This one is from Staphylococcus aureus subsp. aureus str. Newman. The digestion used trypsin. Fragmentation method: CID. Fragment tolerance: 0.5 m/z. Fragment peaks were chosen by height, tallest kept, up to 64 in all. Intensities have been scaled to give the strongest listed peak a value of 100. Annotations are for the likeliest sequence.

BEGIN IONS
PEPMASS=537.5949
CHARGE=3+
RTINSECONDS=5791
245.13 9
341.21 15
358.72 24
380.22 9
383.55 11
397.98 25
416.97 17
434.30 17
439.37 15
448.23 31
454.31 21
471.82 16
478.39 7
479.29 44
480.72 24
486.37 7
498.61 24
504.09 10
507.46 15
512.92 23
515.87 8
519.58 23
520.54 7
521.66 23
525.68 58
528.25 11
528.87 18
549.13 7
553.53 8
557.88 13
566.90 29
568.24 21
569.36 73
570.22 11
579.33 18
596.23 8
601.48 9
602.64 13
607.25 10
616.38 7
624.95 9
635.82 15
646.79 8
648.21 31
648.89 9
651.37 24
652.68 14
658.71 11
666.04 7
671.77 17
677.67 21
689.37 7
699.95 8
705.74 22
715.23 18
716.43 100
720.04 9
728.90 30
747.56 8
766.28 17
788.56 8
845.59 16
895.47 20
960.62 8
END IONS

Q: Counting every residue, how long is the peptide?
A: 13 residues.

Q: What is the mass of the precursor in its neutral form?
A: 1609.763 Da, the result of (m/z minus 1.00728) times 3.

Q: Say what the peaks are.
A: 341.21 is y2; 358.72 is y5^2; 380.22 is b3; 439.37 is b8-H2O^2; 448.23 is b8^2; 454.31 is y3; 479.29 is b4; 480.72 is y7^2; 512.92 is b9-H2O^2; 566.90 is y9^2; 569.36 is y4; 570.22 is y4 isotope; 579.33 is b10^2; 616.38 is y10^2; 635.82 is b11^2; 651.37 is b6; 716.43 is y5; 720.04 is b12-H2O^2; 728.90 is b12^2; 845.59 is y6; 895.47 is b8; 960.62 is y7

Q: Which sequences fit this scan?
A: K[+8.0142]DQVGDDEFDLWK[+8.0142]
Probability: 0.99

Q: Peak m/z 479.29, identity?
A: Peak m/z 479.29 -> b4: the first 4 residues (KDQV), charge 1+.

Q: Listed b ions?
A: b3, b4, b6, b8, b10, b11 and b12.